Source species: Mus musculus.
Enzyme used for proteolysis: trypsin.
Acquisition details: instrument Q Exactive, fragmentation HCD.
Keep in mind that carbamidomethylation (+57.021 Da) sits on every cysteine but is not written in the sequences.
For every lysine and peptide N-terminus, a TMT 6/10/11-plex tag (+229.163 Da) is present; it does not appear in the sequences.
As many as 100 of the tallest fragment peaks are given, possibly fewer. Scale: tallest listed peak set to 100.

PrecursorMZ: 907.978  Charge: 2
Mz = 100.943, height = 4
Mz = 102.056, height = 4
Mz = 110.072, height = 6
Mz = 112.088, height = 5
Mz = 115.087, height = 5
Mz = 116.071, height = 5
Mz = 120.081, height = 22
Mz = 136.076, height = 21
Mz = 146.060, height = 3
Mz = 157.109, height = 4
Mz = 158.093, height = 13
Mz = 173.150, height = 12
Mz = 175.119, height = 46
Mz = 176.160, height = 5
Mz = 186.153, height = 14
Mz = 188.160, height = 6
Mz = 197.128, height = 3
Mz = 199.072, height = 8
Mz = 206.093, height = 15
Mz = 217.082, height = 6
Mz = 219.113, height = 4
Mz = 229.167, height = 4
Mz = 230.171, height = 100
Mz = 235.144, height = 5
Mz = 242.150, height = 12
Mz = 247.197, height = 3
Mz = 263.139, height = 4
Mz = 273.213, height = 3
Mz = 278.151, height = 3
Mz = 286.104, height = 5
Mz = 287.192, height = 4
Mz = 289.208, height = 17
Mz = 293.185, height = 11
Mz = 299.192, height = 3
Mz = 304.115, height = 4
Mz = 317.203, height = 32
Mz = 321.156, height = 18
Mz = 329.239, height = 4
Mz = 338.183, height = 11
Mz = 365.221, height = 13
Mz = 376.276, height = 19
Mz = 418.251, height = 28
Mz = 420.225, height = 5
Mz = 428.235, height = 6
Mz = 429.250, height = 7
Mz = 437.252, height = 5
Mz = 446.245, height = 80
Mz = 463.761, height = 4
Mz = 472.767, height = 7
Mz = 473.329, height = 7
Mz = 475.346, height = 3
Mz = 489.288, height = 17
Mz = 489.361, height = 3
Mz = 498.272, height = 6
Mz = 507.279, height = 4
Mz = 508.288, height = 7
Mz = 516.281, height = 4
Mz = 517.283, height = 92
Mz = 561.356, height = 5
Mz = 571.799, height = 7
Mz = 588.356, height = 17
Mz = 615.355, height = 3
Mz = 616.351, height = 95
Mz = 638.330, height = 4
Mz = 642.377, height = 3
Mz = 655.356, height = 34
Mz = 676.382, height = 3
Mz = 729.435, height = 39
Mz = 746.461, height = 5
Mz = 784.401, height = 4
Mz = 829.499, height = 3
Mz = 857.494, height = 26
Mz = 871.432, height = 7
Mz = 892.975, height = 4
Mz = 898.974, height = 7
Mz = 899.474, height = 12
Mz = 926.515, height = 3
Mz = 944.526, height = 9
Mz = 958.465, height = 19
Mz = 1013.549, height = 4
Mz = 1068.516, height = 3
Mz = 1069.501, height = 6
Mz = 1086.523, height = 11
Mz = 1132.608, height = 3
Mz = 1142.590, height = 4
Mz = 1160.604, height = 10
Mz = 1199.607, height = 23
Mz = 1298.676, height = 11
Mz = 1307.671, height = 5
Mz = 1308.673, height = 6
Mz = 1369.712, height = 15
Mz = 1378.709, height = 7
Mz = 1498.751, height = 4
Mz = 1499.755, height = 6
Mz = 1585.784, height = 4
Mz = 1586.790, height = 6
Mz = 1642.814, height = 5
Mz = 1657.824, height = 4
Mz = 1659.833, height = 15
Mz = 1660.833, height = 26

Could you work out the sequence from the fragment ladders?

The precursor has m/z 907.978 and charge 2+, which gives a neutral mass of 1813.941 Da.

y ladder as read from the C-terminus, with water plus a proton (19.018) as the base:
y1 175.119: +156.101 = R
y2 338.183: +163.064 = Y
y3 437.252: +99.069 = V
y4 508.288: +71.036 = A
y5 655.356: +147.068 = F
y6 784.401: +129.045 = E
y7 871.432: +87.031 = S
y8 958.465: +87.033 = S
y9 1086.523: +128.058 = Q
y10 1199.607: +113.084 = L/I
y11 1298.676: +99.069 = V
y12 1369.712: +71.036 = A
y13 1498.751: +129.039 = E
How far from the last y ion to MH+? 316.20 = S with the terminal +229.16

b series, N-terminal end first, starting from the mass of a proton (1.007):
b1 317.203: +316.196 = S with the terminal +229.16
b2 446.245: +129.042 = E
b3 517.283: +71.038 = A
b4 616.351: +99.068 = V
b5 729.435: +113.084 = L/I
b6 857.494: +128.059 = Q
b7 944.526: +87.032 = S
b9 1160.604: +216.078 = possibly D + T, or E + S (order not shown)
b10 1307.671: +147.067 = F
b11 1378.709: +71.038 = A
Gap from the last b ion to MH+ - H2O: 418.23 = residues not identified by this step

The sequence assigned to this spectrum is SEAVLQSSEFAVYR, and its computed mass is 1813.941 Da. The masses do not tell L from I, so that choice is not read from the ladders.

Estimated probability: 0.99
Fragment matches: y(1) +R 175.119, y(2) +Y 338.183, y(3) +V 437.252, y(4) +A 508.288, y(5) +F 655.356, y(6) +E 784.401, y(7) +S 871.432, y(8) +S 958.465, y(9) +Q 1086.523, y(10) +L 1199.607, y(11) +V 1298.676, y(12) +A 1369.712, y(13) +E 1498.751, b(1) +S 317.203, b(2) +E 446.245, b(3) +A 517.283, b(4) +V 616.351, b(5) +L 729.435, b(6) +Q 857.494, b(7) +S 944.526, b(9) +SE 1160.604, b(10) +F 1307.671, b(11) +A 1378.709, y(1)-H2O 157.109, y(1)-NH3 158.093, y(2)-NH3 321.156, y(3)-NH3 420.225, y(5)-NH3 638.330, y(9)-H2O 1068.516, y(9)-NH3 1069.501, b(2)-H2O 428.235, b(7)-H2O 926.515, b(8)-H2O 1013.549, b(9)-H2O 1142.590, a(1) 289.208, a(2) 418.251, a(3) 489.288, a(4) 588.356, a(6) 829.499, a(9) 1132.608, parent-H2O^2 898.974, parent-NH3^2 899.474, int. SE-H2O 199.072, int. SE 217.082, int. FA 219.113, int. VY-CO 235.144, int. LQ 242.150, int. VY 263.139, int. SSE-H2O 286.104, int. SSE 304.115, imm(E) 102.056, imm(R-NH3) 112.088, imm(F) 120.081, imm(Y) 136.076, cleaved tag 230.171, b(10) M+1 1308.673, y(13) M+1 1499.755